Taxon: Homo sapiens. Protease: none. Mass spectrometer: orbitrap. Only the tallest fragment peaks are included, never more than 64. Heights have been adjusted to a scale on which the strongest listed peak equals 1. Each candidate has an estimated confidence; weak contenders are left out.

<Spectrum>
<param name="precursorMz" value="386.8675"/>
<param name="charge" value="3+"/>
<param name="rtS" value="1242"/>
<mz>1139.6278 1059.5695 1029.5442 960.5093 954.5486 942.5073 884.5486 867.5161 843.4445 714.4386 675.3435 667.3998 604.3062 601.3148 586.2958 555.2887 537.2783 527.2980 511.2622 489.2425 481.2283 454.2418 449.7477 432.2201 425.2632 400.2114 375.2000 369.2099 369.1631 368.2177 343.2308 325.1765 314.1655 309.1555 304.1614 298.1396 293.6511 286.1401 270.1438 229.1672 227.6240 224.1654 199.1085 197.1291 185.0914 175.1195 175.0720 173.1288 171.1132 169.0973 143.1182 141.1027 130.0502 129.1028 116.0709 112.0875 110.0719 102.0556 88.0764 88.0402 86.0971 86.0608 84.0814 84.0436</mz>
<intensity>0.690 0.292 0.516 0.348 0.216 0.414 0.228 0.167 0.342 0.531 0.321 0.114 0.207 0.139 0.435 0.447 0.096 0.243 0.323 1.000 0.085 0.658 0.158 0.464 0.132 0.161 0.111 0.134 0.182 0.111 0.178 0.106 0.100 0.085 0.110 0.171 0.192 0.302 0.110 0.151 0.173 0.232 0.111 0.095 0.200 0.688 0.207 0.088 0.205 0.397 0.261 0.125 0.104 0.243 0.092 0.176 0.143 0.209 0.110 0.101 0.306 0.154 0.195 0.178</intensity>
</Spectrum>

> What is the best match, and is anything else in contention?
  ESVRTPGGAER (99%)

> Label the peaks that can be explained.
84.0436 [E-H2O immonium] | 102.0556 [a1] | 112.0875 [R-NH3 immonium] | 175.1195 [y1] | 227.6240 [b4-H2O 2+] | 293.6511 [y6 2+] | 298.1396 [b3-H2O] | 304.1614 [y2] | 375.2000 [y3] | 432.2201 [y4] | 454.2418 [b4-H2O] | 489.2425 [y5] | 555.2887 [b5-H2O] | 586.2958 [y6] | 843.4445 [y8] | 942.5073 [y9] | 1029.5442 [y10]

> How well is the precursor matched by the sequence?
That is an error of +1.5 ppm, since the calculated m/z is 386.8669.